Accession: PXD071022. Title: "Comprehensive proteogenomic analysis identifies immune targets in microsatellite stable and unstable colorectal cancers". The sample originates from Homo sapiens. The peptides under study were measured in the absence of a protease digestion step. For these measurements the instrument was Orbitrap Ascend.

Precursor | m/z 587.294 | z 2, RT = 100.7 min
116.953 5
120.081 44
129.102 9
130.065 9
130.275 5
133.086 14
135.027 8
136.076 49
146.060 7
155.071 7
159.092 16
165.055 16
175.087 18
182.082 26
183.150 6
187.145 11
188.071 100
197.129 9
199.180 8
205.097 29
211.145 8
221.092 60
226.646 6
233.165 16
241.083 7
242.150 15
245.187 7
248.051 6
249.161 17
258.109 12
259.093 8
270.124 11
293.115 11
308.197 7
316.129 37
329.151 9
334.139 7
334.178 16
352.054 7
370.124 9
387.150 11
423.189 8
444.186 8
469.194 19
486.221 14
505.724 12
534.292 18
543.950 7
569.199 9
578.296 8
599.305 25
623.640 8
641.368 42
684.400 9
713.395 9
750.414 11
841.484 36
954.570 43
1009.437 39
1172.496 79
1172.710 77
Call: QEEVLIQEW
ID confidence: 0.99
PTMs: none; Intensity explained: 17%; Cleavages seen: 6 of 8; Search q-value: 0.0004; Protein: EH domain-binding protein 1-like protein 1 (EHBP1L1, Q8N3D4); Location: 1400-1408; Taxon: Homo sapiens; Measured neutral mass: 1172.573 Da
Peak assignments:
116.953 5 ?
120.081 44 ?
129.102 9 ?
130.065 9 ?
130.275 5 ?
133.086 14 ?
135.027 8 ?
136.076 49 ?
146.060 7 ?
155.071 7 ?
159.092 16 immonium W
165.055 16 ?
175.087 18 ?
182.082 26 ?
183.150 6 ?
187.145 11 ?
188.071 100 ?
197.129 9 ?
199.180 8 ?
205.097 29 y1
211.145 8 ?
221.092 60 ?
226.646 6 ?
233.165 16 ?
241.083 7 b2-NH3
242.150 15 ?
245.187 7 ?
248.051 6 ?
249.161 17 ?
258.109 12 b2
259.093 8 ?
270.124 11 ?
293.115 11 ?
308.197 7 ?
316.129 37 y2-H2O
329.151 9 ?
334.139 7 y2
334.178 16 ?
352.054 7 ?
370.124 9 b3-NH3
387.150 11 b3
423.189 8 ?
444.186 8 y3-H2O
469.194 19 b4-NH3
486.221 14 b4
505.724 12 ?
534.292 18 ?
543.950 7 ?
569.199 9 ?
578.296 8 ?
599.305 25 b5
623.640 8 ?
641.368 42 ?
684.400 9 ?
713.395 9 ?
750.414 11 ?
841.484 36 ?
954.570 43 ?
1009.437 39 ?
1172.496 79 ?
1172.710 77 ?